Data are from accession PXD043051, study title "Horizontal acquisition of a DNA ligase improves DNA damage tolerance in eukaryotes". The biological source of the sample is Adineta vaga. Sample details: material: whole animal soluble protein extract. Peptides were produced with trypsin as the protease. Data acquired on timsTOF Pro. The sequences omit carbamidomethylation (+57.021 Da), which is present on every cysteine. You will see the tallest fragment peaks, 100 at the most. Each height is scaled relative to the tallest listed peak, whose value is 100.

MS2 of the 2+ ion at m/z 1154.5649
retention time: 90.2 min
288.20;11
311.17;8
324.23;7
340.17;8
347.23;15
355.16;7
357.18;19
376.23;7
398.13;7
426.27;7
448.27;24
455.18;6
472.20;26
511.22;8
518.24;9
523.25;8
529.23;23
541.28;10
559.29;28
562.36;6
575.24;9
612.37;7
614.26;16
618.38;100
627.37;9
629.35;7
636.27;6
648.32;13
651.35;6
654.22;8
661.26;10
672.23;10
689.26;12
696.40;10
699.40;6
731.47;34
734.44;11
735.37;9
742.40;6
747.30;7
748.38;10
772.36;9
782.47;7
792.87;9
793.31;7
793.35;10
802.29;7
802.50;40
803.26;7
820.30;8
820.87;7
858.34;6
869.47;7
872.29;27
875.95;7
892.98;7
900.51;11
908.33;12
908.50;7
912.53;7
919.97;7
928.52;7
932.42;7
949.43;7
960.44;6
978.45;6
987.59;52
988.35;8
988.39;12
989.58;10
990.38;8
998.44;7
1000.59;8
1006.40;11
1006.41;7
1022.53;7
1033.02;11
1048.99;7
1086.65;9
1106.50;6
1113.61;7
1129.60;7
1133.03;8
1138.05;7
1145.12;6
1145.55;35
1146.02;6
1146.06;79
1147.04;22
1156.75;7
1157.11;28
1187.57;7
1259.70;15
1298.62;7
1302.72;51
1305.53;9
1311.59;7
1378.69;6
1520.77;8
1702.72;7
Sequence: QDLDGCMSVSEVANALGLTSLK [99%]
Mods: only the fixed ones
Molecular formula: C95H162N26O36S2
Theoretical neutral mass: 2307.1086 Da
Explained intensity: 47%
Interpreted peaks: {"y3": 347.23, "b3": 357.18, "y4": 448.27, "b4-NH3": 455.18, "b4": 472.20, "b5-H2O": 511.22, "b5": 529.23, "y6": 618.38, "a6": 661.26, "b6-NH3": 672.23, "b6": 689.26, "y7": 731.47, "b7-H2O": 802.29, "y8": 802.50, "b7-NH3": 803.26, "b7": 820.30, "y10": 987.59, "b9-H2O": 988.39, "b9": 1006.40, "y20++": 1033.02, "y11": 1086.65, "prec-H2O++": 1145.55, "prec-NH3++": 1146.06, "y13": 1302.72}